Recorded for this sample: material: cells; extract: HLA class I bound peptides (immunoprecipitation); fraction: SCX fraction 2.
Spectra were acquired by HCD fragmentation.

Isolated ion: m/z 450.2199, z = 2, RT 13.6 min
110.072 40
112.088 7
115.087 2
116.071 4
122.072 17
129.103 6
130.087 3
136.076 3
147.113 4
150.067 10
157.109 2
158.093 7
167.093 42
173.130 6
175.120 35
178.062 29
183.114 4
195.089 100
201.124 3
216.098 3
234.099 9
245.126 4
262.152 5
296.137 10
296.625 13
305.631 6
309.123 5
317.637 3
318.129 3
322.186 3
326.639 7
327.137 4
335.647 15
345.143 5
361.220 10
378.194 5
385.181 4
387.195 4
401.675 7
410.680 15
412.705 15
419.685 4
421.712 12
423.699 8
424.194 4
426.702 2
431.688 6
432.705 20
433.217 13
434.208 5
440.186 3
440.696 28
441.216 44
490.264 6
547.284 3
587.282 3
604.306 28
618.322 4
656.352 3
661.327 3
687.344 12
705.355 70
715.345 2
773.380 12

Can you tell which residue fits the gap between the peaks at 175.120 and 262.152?
The separation is 87.032, consistent with serine (S) at residue mass 87.032.

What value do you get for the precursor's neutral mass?
From (m/z − 1.00728) × 2 we get 898.425 Da.

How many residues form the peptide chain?
The peptide has 8 residues.

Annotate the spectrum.
immonium H: 110.072
immonium R-NH3: 112.088
y1-H2O: 157.109
y1-NH3: 158.093
a2: 167.093
y1: 175.120
b2: 195.089
int. TN: 216.098
y2-NH3: 245.126
y2: 262.152
b3: 296.137
int. TNQ(+0.98): 345.143
y3: 361.220
y7-H2O++: 412.705
y7++: 421.712
p-H2O++: 441.216
y4: 490.264
y5-NH3: 587.282
y5: 604.306
y6-H2O: 687.344
y6: 705.355

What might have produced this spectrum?
GHTNQ(+0.98)VSR
ID confidence: highly likely, 95%

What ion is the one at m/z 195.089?
The ion b2 accounts for m/z 195.089: the first 2 residues (GH), charge 1+.

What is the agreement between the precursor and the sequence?
The m/z should be 450.2201 in theory, so the error is -0.5 ppm.

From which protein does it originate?
WD repeat-containing protein 1 (WDR1, O75083), residues 363 to 370.

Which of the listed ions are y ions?
y1, y2, y3, y4, y5, y6 and y7.